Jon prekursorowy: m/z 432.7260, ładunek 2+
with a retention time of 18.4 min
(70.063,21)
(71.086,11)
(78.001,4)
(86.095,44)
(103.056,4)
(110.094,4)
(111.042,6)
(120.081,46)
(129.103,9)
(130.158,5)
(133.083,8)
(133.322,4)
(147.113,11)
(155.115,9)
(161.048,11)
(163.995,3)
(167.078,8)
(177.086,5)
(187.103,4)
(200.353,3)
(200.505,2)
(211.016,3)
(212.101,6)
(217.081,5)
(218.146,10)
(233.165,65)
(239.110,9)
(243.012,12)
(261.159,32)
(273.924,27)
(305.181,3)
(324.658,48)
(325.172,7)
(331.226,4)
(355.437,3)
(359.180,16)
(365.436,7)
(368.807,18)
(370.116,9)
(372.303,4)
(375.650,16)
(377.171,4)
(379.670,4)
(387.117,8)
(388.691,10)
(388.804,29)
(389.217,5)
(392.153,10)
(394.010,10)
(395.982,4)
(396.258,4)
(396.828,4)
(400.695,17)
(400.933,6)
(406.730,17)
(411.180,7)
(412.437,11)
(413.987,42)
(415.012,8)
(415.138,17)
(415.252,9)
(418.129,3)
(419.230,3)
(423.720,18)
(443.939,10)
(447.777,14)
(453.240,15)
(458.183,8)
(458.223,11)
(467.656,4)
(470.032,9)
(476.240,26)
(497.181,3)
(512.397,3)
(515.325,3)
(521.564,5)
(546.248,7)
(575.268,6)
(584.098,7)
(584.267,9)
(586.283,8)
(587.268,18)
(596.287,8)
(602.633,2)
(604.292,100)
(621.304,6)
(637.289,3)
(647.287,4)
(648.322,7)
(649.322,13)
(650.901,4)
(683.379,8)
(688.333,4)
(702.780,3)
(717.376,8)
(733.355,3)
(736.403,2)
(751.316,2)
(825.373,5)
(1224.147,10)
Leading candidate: FLQEEAK (95%)
Molecular formula: C39H61N9O13
Monoisotopic mass: 863.4389 Da
Precursor mass error: -1.7 ppm
Intensity explained: 33%
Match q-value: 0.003
Residues whose order the peaks leave open: E4-A6
Ion assignments:
y5 604.29
a2 233.17
immonium F 120.08
immonium L/I 86.10
b2 261.16
y5-NH3 587.27
p-H2O²⁺ 423.72
y4-H2O 458.22
y1 147.11
y1-H2O 129.10
y6 717.38
y5-H2O 586.28
b3 389.22

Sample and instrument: The sample originates from Morus alba. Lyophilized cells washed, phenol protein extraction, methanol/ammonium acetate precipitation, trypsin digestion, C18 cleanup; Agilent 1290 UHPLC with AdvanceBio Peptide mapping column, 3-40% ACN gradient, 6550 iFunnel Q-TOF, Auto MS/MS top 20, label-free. The sample: material: suspension culture cells; extract: total protein, phenol extraction, tryptic digest. Proteolysis: trypsin. The spectra come from 6550 iFunnel Q-TOF LC/MS, and fragmentation was by CID.